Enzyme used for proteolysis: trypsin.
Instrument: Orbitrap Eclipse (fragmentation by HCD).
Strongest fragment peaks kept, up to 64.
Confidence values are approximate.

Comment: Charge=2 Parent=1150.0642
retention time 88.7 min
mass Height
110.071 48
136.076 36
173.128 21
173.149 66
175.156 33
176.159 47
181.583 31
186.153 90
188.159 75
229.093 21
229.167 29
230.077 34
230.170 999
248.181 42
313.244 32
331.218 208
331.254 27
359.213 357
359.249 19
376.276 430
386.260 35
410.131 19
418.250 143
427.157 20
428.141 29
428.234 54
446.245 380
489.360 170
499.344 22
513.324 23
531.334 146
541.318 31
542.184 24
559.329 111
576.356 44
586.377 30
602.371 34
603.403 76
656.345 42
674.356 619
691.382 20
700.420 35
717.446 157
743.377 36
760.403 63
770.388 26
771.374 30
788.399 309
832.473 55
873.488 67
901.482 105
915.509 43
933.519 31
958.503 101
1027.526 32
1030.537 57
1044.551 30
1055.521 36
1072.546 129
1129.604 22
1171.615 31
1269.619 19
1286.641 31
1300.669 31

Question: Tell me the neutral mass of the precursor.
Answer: 2298.114 Da, found by subtracting 1.00728 from the m/z and multiplying the difference by 2.

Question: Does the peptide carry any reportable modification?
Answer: Yes, record a TMT 6/10/11-plex tag on the N-terminus, phosphorylation on T11 and a TMT 6/10/11-plex tag on K16.

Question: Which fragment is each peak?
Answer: y1 +K[TMT6plex] at 376.276; y2 +I at 489.360; y3 +N at 603.403; y4 +N at 717.446; y5 +D at 832.473; b1 +[TMT6plex]-E at 359.213; b2 +S at 446.245; b3 +I at 559.329; b4 +D at 674.356; b5 +N at 788.399; b6 +L at 901.482; b7 +G at 958.503; b8 +N at 1072.546; b9 +V at 1171.615; b10 +D at 1286.641; y1-NH3 at 359.249; y3-NH3 at 586.377; y4-NH3 at 700.420; y6-H3PO4 at 915.509; y7-H3PO4 at 1030.537; y8-H3PO4 at 1129.604; y10-H3PO4 at 1300.669; b2-H2O at 428.234; b3-H2O at 541.318; b4-H2O at 656.345; b5-H2O at 770.388; b5-NH3 at 771.374; b8-NH3 at 1055.521; b10-NH3 at 1269.619; a1 at 331.218; a2 at 418.250; a3 at 531.334; a5 at 760.403; a6 at 873.488; a8 at 1044.551; int(NN) at 229.093; int(DN) at 230.077; whole tag at 230.170

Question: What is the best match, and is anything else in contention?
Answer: [TMT6plex]-ESIDNLGNVDT[Phospho]DNNIK[TMT6plex]
Est. probability: 0.99

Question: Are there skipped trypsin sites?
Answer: None present.

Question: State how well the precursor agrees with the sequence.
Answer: The theoretical value, m/z 1150.0646, yields a relative error of -0.3 ppm.